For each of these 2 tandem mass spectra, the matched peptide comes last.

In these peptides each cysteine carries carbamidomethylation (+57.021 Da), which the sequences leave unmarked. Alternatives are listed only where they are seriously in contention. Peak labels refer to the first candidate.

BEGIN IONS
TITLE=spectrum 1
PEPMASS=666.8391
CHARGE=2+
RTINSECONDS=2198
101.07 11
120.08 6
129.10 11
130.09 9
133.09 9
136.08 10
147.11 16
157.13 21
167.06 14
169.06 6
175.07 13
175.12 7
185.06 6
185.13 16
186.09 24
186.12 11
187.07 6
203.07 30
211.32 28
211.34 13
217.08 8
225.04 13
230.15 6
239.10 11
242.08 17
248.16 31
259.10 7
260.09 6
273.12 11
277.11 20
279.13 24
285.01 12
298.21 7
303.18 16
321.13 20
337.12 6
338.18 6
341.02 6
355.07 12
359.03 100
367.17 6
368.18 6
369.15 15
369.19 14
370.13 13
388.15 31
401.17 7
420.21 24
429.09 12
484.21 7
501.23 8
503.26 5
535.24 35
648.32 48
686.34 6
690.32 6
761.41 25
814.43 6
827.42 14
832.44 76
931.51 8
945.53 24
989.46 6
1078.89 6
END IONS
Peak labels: 175.12: y(1) +R, 303.18: y(3) +AG, 832.44: y(8), 217.08: b(2) +SE, 388.15: b(4) +GN, 501.23: b(5) +I, 370.13: b(4)-H2O, 484.21: b(5)-NH3
Proposed sequence: SEGNIMSPTLAGR
Conf.: 90%
Share of listed intensity explained: 16%; Bonds covered: 5 of 12; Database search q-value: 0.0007

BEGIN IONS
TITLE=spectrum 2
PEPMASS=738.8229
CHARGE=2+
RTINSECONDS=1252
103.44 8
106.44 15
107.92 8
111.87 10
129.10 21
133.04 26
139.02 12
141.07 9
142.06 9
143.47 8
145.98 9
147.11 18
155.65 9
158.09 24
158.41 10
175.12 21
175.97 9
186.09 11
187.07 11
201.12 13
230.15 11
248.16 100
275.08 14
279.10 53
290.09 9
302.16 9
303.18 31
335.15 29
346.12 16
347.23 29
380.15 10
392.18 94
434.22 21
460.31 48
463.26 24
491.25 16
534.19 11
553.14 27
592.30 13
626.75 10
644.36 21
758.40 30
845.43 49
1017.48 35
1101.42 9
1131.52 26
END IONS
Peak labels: 175.12: y(1) +R, 335.15: y(2) +C, 434.22: y(3) +V, 644.36: y(5) +PL, 758.40: y(7) +GG, 845.43: y(8) +S, 1017.48: y(10) +GD, 1131.52: y(11) +N, 186.09: b(2) +NA, 346.12: b(3) +C, 158.09: a(2), 133.04: immonium C(cam)
Proposed sequence: NACNGDSGGPLVCR
Conf.: 99%
Share of listed intensity explained: 31%; Bonds covered: 9 of 13; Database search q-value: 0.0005

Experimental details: Proteolysis was carried out with trypsin. The measurements used Q Exactive HF as the mass spectrometer and HCD for fragmentation.